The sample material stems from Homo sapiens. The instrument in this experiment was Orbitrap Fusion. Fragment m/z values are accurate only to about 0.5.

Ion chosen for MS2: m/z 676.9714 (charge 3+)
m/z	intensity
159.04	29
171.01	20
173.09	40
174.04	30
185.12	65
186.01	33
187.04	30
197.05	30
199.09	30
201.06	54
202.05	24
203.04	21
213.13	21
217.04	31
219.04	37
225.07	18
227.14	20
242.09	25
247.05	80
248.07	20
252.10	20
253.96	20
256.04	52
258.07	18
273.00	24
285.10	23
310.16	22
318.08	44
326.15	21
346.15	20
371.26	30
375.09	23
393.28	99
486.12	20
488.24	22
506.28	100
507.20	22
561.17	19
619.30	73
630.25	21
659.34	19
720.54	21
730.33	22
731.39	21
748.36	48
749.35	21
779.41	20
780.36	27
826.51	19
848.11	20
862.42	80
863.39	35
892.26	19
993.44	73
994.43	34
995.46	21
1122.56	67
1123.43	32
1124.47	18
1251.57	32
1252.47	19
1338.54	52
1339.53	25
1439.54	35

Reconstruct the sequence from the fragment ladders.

The uncharged mass of the precursor at m/z 676.9714 (3+) is 2027.892 Da.

Starting from water plus a proton (19.018), the y series reads from the C-terminus:
y(n) 185.12: +166.10 = a gap, not read here
y(n) 256.04: +70.92 = A
y(n) 393.28: +137.24 = H
y(n) 506.28: +113.00 = L/I
y(n) 619.30: +113.02 = L/I
y(n) 748.36: +129.06 = E
y(n) 862.42: +114.06 = N
y(n) 993.44: +131.02 = M
y(n) 1122.56: +129.12 = E
y(n) 1251.57: +129.01 = E
y(n) 1338.54: +86.97 = S
y(n) 1439.54: +101.00 = T
End of the y ladder to MH+: 589.36 = a gap, not read here

Reading from the N-terminal end, the b series starts at a proton (1.007):
b2 247.05: +246.04 = a gap (could be D + M, or F + V, or M(+15.99) + V, in either order)
b3 318.08: +71.03 = A

Between the cleavages of b 318.08 and y 1439.54, by the precursor mass: 272.29 = a gap, not read here

Together the steps give (246.04 Da)A(272.29 Da)TSEEMNELLHA(166.10 Da), with each open stretch written as its mass. Each L may be isoleucine.

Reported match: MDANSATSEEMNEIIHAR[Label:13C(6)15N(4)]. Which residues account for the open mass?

Gap 246.04 -> MD (246.067)
Gap 272.29 -> NSA (272.112)
Gap 166.10 -> R[Label:13C(6)15N(4)] (166.109)
Whole peptide: calculated 2027.892 Da, measured 2027.892.

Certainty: secure, 99%
Peak labels: 506.28 -> y4 | 393.28 -> y3 | 862.42 -> y7 | 247.05 -> b2 | 619.30 -> y5 | 993.44 -> y8 | 1122.56 -> y9 | 185.12 -> y1 | 1338.54 -> y11 | 256.04 -> y2 | 748.36 -> y6 | 318.08 -> b3 | 219.04 -> a2 | 1439.54 -> y12 | 863.39 -> y7+i | 994.43 -> y8+i | 1123.43 -> y9+i | 1251.57 -> y10 | 197.05 -> y3^2 | 1339.53 -> y11+i | 730.33 -> y6-H2O | 310.16 -> y5^2 | 507.20 -> y4+i | 488.24 -> y4-H2O | 720.54 -> y12^2 | 749.35 -> y6+i | 1252.47 -> y10+i | 892.26 -> y16^2